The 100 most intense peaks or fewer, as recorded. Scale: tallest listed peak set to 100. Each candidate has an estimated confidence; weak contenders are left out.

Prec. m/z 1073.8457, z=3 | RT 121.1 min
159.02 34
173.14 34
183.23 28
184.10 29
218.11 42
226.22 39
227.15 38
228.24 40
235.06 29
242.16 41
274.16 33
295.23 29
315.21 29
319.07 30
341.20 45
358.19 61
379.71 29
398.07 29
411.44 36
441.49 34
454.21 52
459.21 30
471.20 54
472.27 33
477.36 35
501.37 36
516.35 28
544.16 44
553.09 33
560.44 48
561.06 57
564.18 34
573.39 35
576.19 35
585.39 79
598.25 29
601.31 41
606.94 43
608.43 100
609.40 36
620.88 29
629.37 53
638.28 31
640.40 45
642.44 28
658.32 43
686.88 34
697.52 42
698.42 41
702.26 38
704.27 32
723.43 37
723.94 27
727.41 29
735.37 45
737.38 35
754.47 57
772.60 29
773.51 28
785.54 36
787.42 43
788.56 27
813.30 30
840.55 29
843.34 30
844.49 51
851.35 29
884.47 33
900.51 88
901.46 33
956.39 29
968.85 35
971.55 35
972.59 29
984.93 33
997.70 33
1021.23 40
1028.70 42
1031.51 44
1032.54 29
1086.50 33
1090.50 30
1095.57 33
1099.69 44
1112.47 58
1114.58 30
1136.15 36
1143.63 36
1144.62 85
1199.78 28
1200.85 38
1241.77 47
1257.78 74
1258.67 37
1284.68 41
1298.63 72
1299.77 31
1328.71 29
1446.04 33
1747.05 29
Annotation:
  218.11 y2+
  341.20 b3+
  477.36 y5+
  608.43 y6+
  609.40 y6+ iso1
  629.37 b11++
  640.40 b6+
  787.42 b7+
  788.56 b7+ iso1
  840.55 y15++
  900.51 b8+
  901.46 b8+ iso1
  956.39 y9-NH3+
  1028.70 b9+
  1031.51 y28+++
  1143.63 b10+
  1257.78 b11+
  1258.67 b11+ iso1
Best candidate: KDPEGLFLQDNIVAEFSVDENGH(cam)MSATAK, 0.60
Neutral mass: 3218.515 Da

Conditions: Protease for the digest: trypsin. The fragments were produced by HCD. The fragment scans are low resolution (about ±0.5 m/z).